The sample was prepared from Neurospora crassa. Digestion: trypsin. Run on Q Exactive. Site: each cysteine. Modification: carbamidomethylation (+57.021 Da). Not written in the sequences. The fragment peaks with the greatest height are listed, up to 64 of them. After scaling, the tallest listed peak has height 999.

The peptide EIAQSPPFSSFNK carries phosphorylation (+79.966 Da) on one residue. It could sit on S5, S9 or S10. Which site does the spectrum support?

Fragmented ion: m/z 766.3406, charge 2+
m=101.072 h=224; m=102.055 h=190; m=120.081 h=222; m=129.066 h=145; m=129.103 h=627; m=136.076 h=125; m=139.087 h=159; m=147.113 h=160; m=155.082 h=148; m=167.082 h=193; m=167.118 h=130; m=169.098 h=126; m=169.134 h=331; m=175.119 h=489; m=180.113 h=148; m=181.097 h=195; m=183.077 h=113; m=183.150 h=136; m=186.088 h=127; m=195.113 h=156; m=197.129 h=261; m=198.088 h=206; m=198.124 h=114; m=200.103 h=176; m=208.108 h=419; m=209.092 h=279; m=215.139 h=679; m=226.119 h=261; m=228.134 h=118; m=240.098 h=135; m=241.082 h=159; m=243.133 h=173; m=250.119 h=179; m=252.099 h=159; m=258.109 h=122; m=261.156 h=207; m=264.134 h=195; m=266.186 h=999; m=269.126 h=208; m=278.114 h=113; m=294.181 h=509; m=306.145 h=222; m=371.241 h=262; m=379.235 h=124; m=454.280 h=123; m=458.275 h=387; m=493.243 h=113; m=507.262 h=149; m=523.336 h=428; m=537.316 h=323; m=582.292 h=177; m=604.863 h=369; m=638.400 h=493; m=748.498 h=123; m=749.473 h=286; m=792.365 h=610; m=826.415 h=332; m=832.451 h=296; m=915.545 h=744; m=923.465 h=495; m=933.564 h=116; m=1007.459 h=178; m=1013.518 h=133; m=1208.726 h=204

The ion evidence from y5 at 582.292, y7 at 826.415 and y8 at 923.465 matches a modified S5 and not a modification on S9. When tested against y5 at 582.292, y7 at 826.415 and y8 at 923.465, the placement at S5 holds and the placement at S10 does not. EIAQS[Phospho]PPFSSFNK, with S5 as the site.

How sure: high
Peaks accounted for: 147.11 y1, 261.16 y2, 582.29 y5, 826.42 y7, 923.47 y8, 243.13 b2, 129.10 y1-H2O, 102.06 a1, 215.14 a2, 101.07 imm Q, 120.08 imm F